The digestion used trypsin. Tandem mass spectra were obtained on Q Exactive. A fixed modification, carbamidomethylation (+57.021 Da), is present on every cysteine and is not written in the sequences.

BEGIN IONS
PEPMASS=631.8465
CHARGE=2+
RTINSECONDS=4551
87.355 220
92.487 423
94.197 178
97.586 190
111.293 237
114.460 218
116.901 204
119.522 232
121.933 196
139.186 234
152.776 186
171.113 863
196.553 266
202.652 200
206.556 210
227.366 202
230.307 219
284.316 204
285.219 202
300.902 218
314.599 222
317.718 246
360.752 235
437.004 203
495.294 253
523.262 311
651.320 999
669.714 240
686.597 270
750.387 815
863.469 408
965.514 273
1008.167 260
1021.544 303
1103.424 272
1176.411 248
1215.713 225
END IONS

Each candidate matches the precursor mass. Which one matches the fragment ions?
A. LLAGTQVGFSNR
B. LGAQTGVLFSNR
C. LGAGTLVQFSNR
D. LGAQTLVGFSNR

C
How many b and y ions does each candidate match? 1 for A, 3 for B, 6 for C and 3 for D.

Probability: 99%
Fragment ions: y5 (651.320), b2 (171.113), y6 (750.387), y7 (863.469), y4 (523.262), y9 (1021.544), b6-18 (495.294)